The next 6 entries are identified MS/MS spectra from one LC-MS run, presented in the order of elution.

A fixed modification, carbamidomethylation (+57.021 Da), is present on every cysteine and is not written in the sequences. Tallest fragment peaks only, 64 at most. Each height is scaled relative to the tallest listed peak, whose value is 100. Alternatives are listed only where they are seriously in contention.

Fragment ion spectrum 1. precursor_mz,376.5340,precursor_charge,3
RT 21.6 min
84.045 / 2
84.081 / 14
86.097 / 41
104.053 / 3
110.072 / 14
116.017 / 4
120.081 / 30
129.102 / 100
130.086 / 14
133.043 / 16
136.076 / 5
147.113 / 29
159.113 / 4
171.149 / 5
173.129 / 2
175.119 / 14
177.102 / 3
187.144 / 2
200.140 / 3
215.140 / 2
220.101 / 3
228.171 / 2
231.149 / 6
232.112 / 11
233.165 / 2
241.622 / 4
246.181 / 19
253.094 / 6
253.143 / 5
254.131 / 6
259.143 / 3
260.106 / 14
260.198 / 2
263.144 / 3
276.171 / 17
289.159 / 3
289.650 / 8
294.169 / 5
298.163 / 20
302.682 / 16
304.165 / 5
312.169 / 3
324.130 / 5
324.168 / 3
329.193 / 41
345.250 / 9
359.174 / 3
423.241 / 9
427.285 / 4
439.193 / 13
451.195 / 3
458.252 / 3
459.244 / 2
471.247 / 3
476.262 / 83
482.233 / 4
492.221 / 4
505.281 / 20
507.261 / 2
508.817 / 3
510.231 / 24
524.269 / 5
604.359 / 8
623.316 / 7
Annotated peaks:
y1+ +K: 147.113
y2+ +V: 246.181
y3+ +V: 345.250
y3++: 173.129
y4+ +C: 505.281
y4++: 253.143
y8++: 471.247
b3+ +SVH: 324.168
b4+ +D: 439.193
b4++: 220.101
b5+ +A: 510.231
b6+ +L: 623.316
y1-H2O+: 129.102
y1-NH3+: 130.086
y2-H2O+: 228.171
b5-H2O+: 492.221
a2+: 159.113
a5+: 482.233
int. HDA: 324.130
int. CVV: 359.174
Imm-K-NH3: 84.081
Imm-L/I: 86.097
Imm-H: 110.072
Imm-C(cam): 133.043
Call: SVHDALCVVK, 99%
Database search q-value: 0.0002

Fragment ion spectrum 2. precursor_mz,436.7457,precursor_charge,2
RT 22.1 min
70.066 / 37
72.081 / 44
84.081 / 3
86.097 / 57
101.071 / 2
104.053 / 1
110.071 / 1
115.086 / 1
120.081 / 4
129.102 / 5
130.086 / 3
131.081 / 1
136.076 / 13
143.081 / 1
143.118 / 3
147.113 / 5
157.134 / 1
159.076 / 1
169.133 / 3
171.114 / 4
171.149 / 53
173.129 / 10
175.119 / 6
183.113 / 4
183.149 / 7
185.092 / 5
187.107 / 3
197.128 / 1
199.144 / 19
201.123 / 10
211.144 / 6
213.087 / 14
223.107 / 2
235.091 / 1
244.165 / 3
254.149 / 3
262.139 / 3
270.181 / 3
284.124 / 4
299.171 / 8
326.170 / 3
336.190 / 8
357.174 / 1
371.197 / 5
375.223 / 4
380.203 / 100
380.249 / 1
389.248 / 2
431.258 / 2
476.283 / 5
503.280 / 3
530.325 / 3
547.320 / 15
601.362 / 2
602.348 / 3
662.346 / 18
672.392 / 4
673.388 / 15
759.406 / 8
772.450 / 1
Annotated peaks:
y1+ +R: 175.119
y3+ +TI: 389.248
y4+ +S: 476.283
y5+ +A: 547.320
y6+ +D: 662.346
y7+ +P: 759.406
y7++: 380.203
b2+ +LP: 211.144
b3+ +D: 326.170
y7-H2O++: 371.197
a2+: 183.149
int. AS-CO: 131.081
int. AS: 159.076
int. PD-CO: 185.092
int. PD: 213.087
int. PDA: 284.124
Imm-P: 70.066
Imm-L/I: 86.097
Call: LPDASTIR, 99%
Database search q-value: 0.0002

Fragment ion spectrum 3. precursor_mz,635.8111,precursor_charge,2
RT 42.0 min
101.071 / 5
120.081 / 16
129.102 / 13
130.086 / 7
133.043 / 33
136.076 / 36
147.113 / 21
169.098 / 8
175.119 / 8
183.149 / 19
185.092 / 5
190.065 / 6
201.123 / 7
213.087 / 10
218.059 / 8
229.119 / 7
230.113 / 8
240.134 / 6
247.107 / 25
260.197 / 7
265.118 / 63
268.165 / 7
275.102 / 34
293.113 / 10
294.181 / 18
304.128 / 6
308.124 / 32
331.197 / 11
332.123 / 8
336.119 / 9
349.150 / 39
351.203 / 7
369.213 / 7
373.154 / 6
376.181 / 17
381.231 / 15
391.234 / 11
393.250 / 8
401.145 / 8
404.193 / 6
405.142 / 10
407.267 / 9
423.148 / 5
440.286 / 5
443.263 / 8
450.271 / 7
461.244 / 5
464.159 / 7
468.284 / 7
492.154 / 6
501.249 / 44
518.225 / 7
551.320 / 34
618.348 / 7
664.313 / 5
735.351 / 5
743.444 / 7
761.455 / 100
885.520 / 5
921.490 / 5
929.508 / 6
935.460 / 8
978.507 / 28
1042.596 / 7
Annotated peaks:
y1+ +K: 147.113
y2+ +F: 294.181
y3+ +V: 393.250
y5+ +GT: 551.320
y7+ +PI: 761.455
y7++: 381.231
y8+ +C: 921.490
y8++: 461.244
y9+ +G: 978.507
b2+ +EY: 293.113
y1-H2O+: 129.102
y1-NH3+: 130.086
y7-H2O+: 743.444
b2-H2O+: 275.102
b3-H2O+: 332.123
b4-H2O+: 492.154
a2+: 265.118
int. GC-CO: 190.065
int. TV: 201.123
int. GC: 218.059
int. PIG: 268.165
int. PIGT: 369.213
int. PIGTV: 468.284
Imm-F: 120.081
Imm-C(cam): 133.043
Imm-Y: 136.076
Call: EYGCPIGTVFK, 99%
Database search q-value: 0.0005

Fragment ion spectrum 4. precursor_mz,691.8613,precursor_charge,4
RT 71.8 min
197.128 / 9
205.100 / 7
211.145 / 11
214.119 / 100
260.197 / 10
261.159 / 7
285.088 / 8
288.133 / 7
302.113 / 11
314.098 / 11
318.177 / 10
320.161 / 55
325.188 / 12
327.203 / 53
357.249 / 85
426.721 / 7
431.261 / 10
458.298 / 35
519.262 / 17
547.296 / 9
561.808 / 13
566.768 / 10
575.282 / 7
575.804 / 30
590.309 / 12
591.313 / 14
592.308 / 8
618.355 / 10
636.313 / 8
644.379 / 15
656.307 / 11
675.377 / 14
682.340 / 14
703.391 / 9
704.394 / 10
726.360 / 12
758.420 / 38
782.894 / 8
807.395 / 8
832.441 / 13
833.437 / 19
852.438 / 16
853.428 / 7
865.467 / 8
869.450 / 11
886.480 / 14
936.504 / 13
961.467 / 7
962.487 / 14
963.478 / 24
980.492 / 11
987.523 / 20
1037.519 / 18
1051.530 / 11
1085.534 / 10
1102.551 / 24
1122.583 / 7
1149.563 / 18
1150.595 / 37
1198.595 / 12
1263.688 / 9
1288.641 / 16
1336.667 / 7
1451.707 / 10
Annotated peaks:
y2+ +LK: 260.197
y3+ +P: 357.249
y4+ +T: 458.298
y5+ +W: 644.379
y6+ +N: 758.420
y7+ +Q: 886.480
y8+ +T: 987.523
y9+ +D: 1102.551
y10+ +W: 1288.641
b2+ +NV: 214.119
b3+ +L: 327.203
y7-NH3+: 869.450
y9-NH3+: 1085.534
y10-NH3++: 636.313
int. PV: 197.128
int. LP: 211.145
int. WT: 288.133
int. WD: 302.113
int. PVQ: 325.188
Call: NVLPVQGYHGIQGLWDTQNWTPLK, 90%
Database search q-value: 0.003

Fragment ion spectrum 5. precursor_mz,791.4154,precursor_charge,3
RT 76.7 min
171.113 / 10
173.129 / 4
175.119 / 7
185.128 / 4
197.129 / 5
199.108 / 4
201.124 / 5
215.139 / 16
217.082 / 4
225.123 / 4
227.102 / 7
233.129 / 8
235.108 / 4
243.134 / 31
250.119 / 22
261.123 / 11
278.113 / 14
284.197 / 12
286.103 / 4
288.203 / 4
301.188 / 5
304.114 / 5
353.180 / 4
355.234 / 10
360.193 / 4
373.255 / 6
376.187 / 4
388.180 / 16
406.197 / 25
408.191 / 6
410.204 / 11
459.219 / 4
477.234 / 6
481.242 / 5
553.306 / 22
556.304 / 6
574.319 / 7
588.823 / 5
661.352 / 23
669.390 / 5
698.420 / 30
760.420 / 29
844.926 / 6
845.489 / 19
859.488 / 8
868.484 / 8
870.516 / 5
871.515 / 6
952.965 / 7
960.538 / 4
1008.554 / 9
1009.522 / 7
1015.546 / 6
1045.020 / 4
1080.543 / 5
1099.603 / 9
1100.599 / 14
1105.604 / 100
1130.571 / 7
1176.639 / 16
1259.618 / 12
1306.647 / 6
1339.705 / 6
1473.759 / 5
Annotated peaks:
y1+ +R: 175.119
y4+ +HLM: 556.304
y5+ +L: 669.390
y8+ +GAA: 868.484
y9+ +F: 1015.546
y10+ +D: 1130.571
y11+ +E: 1259.618
y13+ +TI: 1473.759
y15++ +SQ: 844.926
y17++ +SE: 952.965
y19++ +AL: 1045.020
b2+ +VA: 171.113
b3+ +I: 284.197
b4+ +A: 355.234
Call: VAIALSESQTIEDFGAALHLMR, 99%
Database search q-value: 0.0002

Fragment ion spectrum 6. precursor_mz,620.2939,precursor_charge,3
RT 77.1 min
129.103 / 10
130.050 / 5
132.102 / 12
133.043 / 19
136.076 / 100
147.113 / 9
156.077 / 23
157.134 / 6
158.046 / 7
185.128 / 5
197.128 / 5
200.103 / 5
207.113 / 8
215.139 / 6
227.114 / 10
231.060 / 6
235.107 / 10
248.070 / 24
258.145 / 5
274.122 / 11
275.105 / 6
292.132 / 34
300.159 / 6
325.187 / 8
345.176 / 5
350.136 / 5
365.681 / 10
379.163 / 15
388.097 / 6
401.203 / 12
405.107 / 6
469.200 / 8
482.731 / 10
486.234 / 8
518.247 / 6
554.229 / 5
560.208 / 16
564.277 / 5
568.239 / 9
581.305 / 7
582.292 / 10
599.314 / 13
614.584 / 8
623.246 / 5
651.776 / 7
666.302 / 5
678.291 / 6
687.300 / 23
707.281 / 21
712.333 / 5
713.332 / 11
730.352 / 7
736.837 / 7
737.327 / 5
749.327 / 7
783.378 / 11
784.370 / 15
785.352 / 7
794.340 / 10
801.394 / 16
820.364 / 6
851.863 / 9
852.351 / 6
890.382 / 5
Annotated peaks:
y1+ +L: 132.102
y2+ +C: 292.132
y3+ +S: 379.163
b2+ +QA: 200.103
b5+ +ANT: 486.234
b6+ +L: 599.314
b7+ +M: 730.352
b8+ +A: 801.394
y2-H2O+: 274.122
b5-NH3+: 469.200
b6-H2O+: 581.305
b6-NH3+: 582.292
b7-H2O+: 712.333
b7-NH3+: 713.332
b8-H2O+: 783.378
b8-NH3+: 784.370
int. SGL: 258.145
int. SSGL: 345.176
Imm-C(cam): 133.043
Imm-Y: 136.076
Call: QAANTLMAYATSSGLSCL, 90%
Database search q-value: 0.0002

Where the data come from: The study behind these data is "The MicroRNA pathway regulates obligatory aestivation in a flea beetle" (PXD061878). Species of origin: Psylliodes chrysocephalus. Sample conditions: material: whole body, adult females (pool of 4). Digestion was done with trypsin. Spectra from Q Exactive, fragmentation method HCD.